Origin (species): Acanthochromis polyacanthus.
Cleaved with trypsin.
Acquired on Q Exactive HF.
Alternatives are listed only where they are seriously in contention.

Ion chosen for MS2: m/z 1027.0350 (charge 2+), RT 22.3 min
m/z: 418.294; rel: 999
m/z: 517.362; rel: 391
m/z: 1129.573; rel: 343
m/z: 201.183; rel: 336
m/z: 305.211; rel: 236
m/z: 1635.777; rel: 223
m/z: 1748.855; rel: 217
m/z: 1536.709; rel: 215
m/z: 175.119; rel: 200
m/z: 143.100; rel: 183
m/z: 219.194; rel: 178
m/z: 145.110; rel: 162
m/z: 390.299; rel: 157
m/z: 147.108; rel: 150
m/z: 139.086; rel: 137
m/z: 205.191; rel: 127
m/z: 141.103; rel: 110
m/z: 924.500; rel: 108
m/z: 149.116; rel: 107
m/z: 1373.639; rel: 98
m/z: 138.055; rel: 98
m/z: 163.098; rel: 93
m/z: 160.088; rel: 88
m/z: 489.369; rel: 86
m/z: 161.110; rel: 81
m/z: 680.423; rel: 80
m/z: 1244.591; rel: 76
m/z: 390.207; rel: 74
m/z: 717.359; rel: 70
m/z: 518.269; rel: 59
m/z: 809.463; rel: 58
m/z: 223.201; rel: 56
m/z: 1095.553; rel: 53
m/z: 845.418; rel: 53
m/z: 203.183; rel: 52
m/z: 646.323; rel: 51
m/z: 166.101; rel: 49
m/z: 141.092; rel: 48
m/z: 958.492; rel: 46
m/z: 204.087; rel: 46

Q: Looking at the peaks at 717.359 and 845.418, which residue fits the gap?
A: Observed difference: 128.059. Matching residue: glutamine (Q). Residue mass: 128.059.

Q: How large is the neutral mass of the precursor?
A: 2052.055 Da, which is the difference m/z − 1.00728 multiplied by 2.

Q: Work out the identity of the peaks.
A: 175.119 -> y1 | 390.207 -> y4 | 518.269 -> y5 | 646.323 -> y6 | 717.359 -> y7 | 845.418 -> y8 | 958.492 -> y9 | 1129.573 -> y11 | 1244.591 -> y12 | 1373.639 -> y13 | 1536.709 -> y14 | 1635.777 -> y15 | 418.294 -> b1 | 517.362 -> b2 | 680.423 -> b3 | 809.463 -> b4 | 924.500 -> b5 | 1095.553 -> b7 | 390.299 -> a1 | 489.369 -> a2 | 305.211 -> cleaved tag

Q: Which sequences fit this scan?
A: [+304.2054]-LVYEDGNLQAQQGTGR
Estimated confidence: 99%

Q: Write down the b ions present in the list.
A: b1, b2, b3, b4, b5 and b7.